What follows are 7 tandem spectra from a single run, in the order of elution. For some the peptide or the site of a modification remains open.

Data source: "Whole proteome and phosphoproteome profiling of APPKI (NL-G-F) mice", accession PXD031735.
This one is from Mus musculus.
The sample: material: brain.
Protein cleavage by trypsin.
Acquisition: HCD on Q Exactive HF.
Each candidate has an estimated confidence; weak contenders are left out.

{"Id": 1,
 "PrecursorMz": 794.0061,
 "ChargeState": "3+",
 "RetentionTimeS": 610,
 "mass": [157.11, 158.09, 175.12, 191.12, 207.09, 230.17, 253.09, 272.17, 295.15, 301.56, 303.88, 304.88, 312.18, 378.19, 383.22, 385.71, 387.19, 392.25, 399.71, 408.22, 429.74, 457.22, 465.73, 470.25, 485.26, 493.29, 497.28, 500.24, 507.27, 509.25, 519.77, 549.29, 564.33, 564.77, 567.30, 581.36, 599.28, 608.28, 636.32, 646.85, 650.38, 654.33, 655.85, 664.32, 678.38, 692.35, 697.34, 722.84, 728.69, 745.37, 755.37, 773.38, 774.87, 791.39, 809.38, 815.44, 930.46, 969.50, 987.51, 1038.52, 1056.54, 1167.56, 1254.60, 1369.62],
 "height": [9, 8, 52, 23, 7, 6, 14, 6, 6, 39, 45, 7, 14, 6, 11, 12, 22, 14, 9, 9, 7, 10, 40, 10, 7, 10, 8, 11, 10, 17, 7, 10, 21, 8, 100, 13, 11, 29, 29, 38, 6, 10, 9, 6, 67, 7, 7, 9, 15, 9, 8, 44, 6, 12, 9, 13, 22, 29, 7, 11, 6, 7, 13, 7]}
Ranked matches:
- [TMTpro]-STANHDS[Phospho]ESPVHS[Phospho]PSAHR (confidence 90%)
- [TMTpro]-STANHDSES[Phospho]PVHS[Phospho]PSAHR (confidence 5%)
Too few site-determining ions to place the modification firmly.
Molecular formula: C85[13C]7H145N29[15N]2O39P2
Precursor neutral mass: 2378.996 Da
Stretches of unproven order: S7-S13
Explained peaks, taking the likeliest candidate:
| m/z | ion |
|---|---|
| 175.12 | y1 |
| 312.18 | y2 |
| 383.22 | y3 |
| 470.25 | y4 |
| 567.30 | y5 |
| 392.25 | b1 |
| 493.29 | b2 |
| 564.33 | b3 |
| 678.38 | b4 |
| 815.44 | b5 |
| 408.22 | b5(2+) |
| 930.46 | b6 |
| 465.73 | b6(2+) |
| 157.11 | y1-H2O |
| 158.09 | y1-NH3 |
| 295.15 | y2-NH3 |
| 549.29 | y5-H2O |
| 636.32 | y6-H3PO4 |
| 773.38 | y7-H3PO4 |
| 387.19 | y7-H3PO4(2+) |
| 969.50 | y9-H3PO4 |
| 485.26 | y9-H3PO4(2+) |
| 1056.54 | y10-H3PO4 |
| 399.71 | b5-NH3(2+) |
| 457.22 | b6-NH3(2+) |
| 500.24 | b7-H3PO4(2+) |
| 564.77 | b8-H3PO4(2+) |
| 608.28 | b9-H3PO4(2+) |
| 774.87 | b12-H3PO4(2+) |
| 650.38 | a4 |
| 253.09 | int(HD) |

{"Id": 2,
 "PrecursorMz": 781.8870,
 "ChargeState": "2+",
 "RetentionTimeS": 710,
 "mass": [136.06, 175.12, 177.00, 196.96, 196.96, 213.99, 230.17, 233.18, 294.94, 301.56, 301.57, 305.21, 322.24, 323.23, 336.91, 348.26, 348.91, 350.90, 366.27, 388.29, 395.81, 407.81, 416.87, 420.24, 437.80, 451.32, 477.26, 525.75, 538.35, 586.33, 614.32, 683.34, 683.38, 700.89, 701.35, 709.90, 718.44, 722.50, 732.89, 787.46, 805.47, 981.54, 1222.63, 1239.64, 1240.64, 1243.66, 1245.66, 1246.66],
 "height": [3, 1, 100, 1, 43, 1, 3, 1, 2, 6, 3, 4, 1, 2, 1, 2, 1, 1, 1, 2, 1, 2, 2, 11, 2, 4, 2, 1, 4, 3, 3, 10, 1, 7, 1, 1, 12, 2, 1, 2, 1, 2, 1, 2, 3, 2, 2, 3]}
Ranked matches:
- [TMTpro]-DGHS[Phospho]PM[Oxidation]SK[TMTpro] (confidence 90%)
Molecular formula: C50[13C]14H106N13[15N]4O23PS
Precursor neutral mass: 1561.759 Da
Stretches of unproven order: S4-M6
Explained peaks:
| m/z | ion |
|---|---|
| 451.32 | y1 |
| 538.35 | y2 |
| 420.24 | b1 |
| 477.26 | b2 |
| 614.32 | b3 |
| 718.44 | y4-CH4SO |
| 683.34 | b4-H3PO4 |
| 586.33 | a3 |
| 732.89 | p-H3PO4(2+) |
| 305.21 | tag ion |

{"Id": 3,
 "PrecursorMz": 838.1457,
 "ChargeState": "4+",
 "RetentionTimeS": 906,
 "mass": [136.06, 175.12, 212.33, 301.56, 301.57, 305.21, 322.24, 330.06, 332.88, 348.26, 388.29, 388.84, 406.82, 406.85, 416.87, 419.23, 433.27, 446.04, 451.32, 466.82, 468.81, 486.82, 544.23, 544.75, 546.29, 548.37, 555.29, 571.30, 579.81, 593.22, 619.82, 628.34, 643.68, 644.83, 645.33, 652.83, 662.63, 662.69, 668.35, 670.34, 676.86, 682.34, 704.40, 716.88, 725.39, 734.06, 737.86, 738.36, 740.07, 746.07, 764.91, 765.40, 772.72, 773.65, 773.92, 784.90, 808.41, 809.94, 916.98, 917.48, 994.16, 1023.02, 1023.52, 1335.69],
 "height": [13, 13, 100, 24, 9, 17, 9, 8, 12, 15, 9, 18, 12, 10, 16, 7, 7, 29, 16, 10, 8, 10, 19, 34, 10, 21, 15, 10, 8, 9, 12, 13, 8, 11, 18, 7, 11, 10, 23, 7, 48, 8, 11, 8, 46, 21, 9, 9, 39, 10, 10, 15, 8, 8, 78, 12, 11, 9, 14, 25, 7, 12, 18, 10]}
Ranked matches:
- [TMTpro]-QRS[Phospho]HSGTS[Phospho]PDNTAPPPPPPRPQPSHSR (confidence 45%)
- [TMTpro]-QRSHS[Phospho]GTS[Phospho]PDNTAPPPPPPRPQPSHSR (confidence 25%)
- [TMTpro]-QRS[Phospho]HS[Phospho]GTSPDNTAPPPPPPRPQPSHSR (confidence 5%)
- [TMTpro]-QRSHSGT[Phospho]S[Phospho]PDNTAPPPPPPRPQPSHSR (confidence 5%)
Too few site-determining ions to place the modification firmly.
Precursor neutral mass: 3348.554 Da
Explained peaks, taking the likeliest candidate:
| m/z | ion |
|---|---|
| 175.12 | y1 |
| 808.41 | y7 |
| 579.81 | y10(2+) |
| 628.34 | y11(2+) |
| 419.23 | y11(3+) |
| 676.86 | y12(2+) |
| 725.39 | y13(2+) |
| 773.92 | y14(2+) |
| 916.98 | y17(2+) |
| 1023.02 | y19(2+) |
| 433.27 | b1 |
| 571.30 | y10-NH3(2+) |
| 619.82 | y11-NH3(2+) |
| 1335.69 | y12-NH3 |
| 668.35 | y12-NH3(2+) |
| 716.88 | y13-NH3(2+) |
| 764.91 | y14-H2O(2+) |
| 765.40 | y14-NH3(2+) |
| 738.36 | b3-H2O |
| 305.21 | tag ion |
| 917.48 | y17(2+) 13C |
| 1023.52 | y19(2+) 13C |

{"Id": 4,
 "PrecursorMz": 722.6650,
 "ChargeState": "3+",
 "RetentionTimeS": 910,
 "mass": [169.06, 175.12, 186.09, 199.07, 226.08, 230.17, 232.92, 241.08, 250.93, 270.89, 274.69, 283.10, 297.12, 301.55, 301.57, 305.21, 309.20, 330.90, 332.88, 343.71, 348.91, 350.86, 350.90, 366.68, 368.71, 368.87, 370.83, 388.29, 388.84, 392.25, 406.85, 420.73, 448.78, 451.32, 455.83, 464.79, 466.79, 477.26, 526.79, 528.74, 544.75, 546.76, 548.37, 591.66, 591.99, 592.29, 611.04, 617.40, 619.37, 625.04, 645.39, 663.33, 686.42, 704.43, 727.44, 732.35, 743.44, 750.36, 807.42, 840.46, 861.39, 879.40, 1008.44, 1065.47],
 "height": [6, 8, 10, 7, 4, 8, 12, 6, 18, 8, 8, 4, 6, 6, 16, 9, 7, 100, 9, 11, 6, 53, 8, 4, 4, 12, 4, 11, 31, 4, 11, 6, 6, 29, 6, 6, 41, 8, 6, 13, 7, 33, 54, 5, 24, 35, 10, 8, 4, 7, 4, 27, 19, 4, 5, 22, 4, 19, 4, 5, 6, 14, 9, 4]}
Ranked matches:
- [TMTpro]-GDDASEEGQNGSS[Phospho]PK[TMTpro] (confidence 95%)
Molecular formula: C72[13C]14H139N20[15N]4O38P
Precursor neutral mass: 2164.973 Da
Stretches of unproven order: G1-D2, Q9-S13
Explained peaks:
| m/z | ion |
|---|---|
| 451.32 | y1 |
| 548.37 | y2 |
| 274.69 | y2(2+) |
| 477.26 | b2 |
| 592.29 | b3 |
| 663.33 | b4 |
| 750.36 | b5 |
| 879.40 | b6 |
| 1008.44 | b7 |
| 1065.47 | b8 |
| 617.40 | y3-H3PO4 |
| 309.20 | y3-H3PO4(2+) |
| 704.43 | y4-H3PO4 |
| 732.35 | b5-H2O |
| 861.39 | b6-H2O |
| 305.21 | tag ion |

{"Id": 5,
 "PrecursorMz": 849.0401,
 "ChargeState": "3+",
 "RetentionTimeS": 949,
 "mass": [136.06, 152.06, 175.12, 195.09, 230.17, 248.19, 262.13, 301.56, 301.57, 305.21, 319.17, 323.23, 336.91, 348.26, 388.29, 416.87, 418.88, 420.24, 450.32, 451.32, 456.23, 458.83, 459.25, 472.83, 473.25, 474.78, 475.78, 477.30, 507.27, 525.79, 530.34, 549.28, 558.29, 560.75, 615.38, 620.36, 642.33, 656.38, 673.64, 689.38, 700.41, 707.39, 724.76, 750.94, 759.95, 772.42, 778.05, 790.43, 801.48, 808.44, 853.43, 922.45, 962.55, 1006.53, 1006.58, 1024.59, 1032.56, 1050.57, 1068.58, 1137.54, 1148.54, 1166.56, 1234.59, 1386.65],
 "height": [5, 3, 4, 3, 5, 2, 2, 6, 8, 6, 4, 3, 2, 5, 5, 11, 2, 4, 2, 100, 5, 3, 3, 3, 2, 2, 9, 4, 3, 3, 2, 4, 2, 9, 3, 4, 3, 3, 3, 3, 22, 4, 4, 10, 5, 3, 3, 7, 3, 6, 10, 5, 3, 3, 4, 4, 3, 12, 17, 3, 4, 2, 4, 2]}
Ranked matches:
- [TMTpro]-DSLSTHTS[Phospho]PSQS[Phospho]PNSVHGSR (confidence 65%)
- [TMTpro]-DSLSTHT[Phospho]SPSQS[Phospho]PNSVHGSR (confidence 35%)
Too few site-determining ions to place the modification firmly.
Precursor neutral mass: 2544.098 Da
Explained peaks, taking the likeliest candidate:
| m/z | ion |
|---|---|
| 175.12 | y1 |
| 319.17 | y3 |
| 456.23 | y4 |
| 642.33 | y6 |
| 853.43 | y8 |
| 420.24 | b1 |
| 507.27 | b2 |
| 620.36 | b3 |
| 707.39 | b4 |
| 808.44 | b5 |
| 473.25 | b6(2+) |
| 922.45 | y9-H3PO4 |
| 1137.54 | y11-H3PO4 |
| 1234.59 | y12-H3PO4 |
| 689.38 | b4-H2O |
| 790.43 | b5-H2O |
| 558.29 | b8-H3PO4(2+) |
| 305.21 | tag ion |

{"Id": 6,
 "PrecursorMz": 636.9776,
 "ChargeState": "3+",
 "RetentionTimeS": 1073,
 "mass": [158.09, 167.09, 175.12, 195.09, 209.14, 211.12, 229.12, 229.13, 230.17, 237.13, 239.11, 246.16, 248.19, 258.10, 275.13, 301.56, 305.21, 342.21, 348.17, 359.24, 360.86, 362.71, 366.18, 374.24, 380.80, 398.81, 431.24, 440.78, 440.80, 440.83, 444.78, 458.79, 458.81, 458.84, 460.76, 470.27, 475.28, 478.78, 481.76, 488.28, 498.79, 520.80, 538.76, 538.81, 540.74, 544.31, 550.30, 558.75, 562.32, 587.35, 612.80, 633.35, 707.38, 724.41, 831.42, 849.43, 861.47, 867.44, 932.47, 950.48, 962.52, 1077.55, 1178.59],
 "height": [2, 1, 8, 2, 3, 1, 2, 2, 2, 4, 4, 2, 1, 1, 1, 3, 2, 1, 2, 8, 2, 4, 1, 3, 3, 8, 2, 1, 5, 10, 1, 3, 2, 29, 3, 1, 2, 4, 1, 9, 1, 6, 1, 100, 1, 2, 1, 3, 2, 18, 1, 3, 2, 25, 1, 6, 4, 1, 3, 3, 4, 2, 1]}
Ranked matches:
- [TMTpro]-S[Phospho]TSATDTHHVELAR (confidence 70%)
- [TMTpro]-ST[Phospho]SATDTHHVELAR (confidence 15%)
- [TMTpro]-STS[Phospho]ATDTHHVELAR (confidence 10%)
Too few site-determining ions to place the modification firmly.
Precursor neutral mass: 1907.911 Da
Explained peaks, taking the likeliest candidate:
| m/z | ion |
|---|---|
| 175.12 | y1 |
| 246.16 | y2 |
| 359.24 | y3 |
| 488.28 | y4 |
| 587.35 | y5 |
| 724.41 | y6 |
| 362.71 | y6(2+) |
| 861.47 | y7 |
| 431.24 | y7(2+) |
| 962.52 | y8 |
| 481.76 | y8(2+) |
| 1077.55 | y9 |
| 1178.59 | y10 |
| 158.09 | y1-NH3 |
| 229.13 | y2-NH3 |
| 342.21 | y3-NH3 |
| 470.27 | y4-H2O |
| 707.38 | y6-NH3 |
| 475.28 | b2-H3PO4 |
| 562.32 | b3-H3PO4 |
| 633.35 | b4-H3PO4 |
| 849.43 | b6-H3PO4 |
| 950.48 | b7-H3PO4 |
| 612.80 | b9-H3PO4(2+) |
| 348.17 | int(HVE-H2O) |
| 366.18 | int(HVE) |
| 305.21 | tag ion |

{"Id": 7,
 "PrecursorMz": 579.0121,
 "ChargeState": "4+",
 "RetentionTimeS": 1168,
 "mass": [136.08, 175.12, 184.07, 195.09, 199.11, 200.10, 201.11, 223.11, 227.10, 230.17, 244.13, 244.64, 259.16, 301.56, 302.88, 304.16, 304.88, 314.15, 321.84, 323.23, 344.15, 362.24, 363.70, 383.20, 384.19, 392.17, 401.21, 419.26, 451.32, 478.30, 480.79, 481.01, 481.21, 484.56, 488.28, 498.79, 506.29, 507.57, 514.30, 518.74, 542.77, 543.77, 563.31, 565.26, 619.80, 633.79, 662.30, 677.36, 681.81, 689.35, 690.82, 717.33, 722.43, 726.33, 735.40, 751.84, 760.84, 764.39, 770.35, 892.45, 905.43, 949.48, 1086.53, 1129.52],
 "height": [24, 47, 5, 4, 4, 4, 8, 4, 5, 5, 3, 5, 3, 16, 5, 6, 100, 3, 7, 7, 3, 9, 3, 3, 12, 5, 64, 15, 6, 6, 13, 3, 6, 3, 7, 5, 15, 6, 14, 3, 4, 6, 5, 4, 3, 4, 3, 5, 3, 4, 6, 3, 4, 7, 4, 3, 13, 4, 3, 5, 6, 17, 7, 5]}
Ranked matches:
- [TMTpro]-GGSGGS[Phospho]TDSHHGGASYIPER (confidence 60%)
- [TMTpro]-GGSGGST[Phospho]DSHHGGASYIPER (confidence 25%)
- [TMTpro]-GGSGGSTDS[Phospho]HHGGASYIPER (confidence 10%)
Too few site-determining ions to place the modification firmly.
Precursor neutral mass: 2312.019 Da
Explained peaks, taking the likeliest candidate:
| m/z | ion |
|---|---|
| 175.12 | y1 |
| 304.16 | y2 |
| 401.21 | y3 |
| 201.11 | y3(2+) |
| 514.30 | y4 |
| 677.36 | y5 |
| 764.39 | y6 |
| 892.45 | y8 |
| 949.48 | y9 |
| 1086.53 | y10 |
| 543.77 | y10(2+) |
| 362.24 | b1 |
| 419.26 | b2 |
| 506.29 | b3 |
| 563.31 | b4 |
| 383.20 | y3-H2O |
| 384.19 | y3-NH3 |
| 488.28 | b3-H2O |
| 689.35 | b6-H3PO4 |
| 905.43 | b8-H3PO4 |
| 1129.52 | b10-H3PO4 |
| 565.26 | b10-H3PO4(2+) |
| 633.79 | b11-H3PO4(2+) |
| 662.30 | b12-H3PO4(2+) |
| 690.82 | b13-H3PO4(2+) |
| 726.33 | b14-H3PO4(2+) |
| 478.30 | a3 |
| 195.09 | int(HG) |
| 199.11 | int(PE-CO) |
| 227.10 | int(PE) |
| 136.08 | immonium Y |